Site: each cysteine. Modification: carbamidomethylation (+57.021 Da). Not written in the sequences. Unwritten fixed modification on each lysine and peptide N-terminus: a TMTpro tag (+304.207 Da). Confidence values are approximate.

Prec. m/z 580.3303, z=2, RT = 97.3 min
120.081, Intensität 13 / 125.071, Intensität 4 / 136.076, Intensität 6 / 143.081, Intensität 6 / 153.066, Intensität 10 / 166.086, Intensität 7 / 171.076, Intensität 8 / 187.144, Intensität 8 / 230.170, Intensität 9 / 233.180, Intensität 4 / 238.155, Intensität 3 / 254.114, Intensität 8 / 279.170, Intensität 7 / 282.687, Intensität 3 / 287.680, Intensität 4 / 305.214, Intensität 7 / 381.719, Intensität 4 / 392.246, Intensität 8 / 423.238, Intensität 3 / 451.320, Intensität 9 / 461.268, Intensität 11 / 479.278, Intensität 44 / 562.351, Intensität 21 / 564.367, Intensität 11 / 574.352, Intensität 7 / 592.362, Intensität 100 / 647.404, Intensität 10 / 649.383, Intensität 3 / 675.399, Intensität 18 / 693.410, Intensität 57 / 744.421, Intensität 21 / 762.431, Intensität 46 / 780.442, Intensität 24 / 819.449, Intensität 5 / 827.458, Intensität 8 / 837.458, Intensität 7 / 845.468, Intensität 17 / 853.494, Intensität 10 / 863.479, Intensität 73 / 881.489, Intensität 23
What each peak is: y1 +F = 166.086 | y2 +I = 279.170 | b1 +S = 392.246 | b2 +S = 479.278 | b3 +L = 592.362 | b4 +T = 693.410 | b5 +S = 780.442 | b6 +T = 881.489 | b2-H2O = 461.268 | b3-H2O = 574.352 | b4-H2O = 675.399 | b5-H2O = 762.431 | b6-H2O = 863.479 | a3 = 564.367 | a6 = 853.494 | F immonium = 120.081 | intact tag = 305.214
Call: SSLTSTIF, probability 0.99
PTMs: only the fixed ones | Formula: C46[13C]7H87N9[15N]2O17 | Mass error: +0.3 ppm | Bonds covered: 7 of 7 | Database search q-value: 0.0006 | Protein's organism: Rattus norvegicus

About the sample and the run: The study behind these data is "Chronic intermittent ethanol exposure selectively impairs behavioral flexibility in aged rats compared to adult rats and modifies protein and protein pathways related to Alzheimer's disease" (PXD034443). Material from Rattus norvegicus was analysed. Proteins were cut into peptides with trypsin. The spectra were recorded on Q Exactive HF.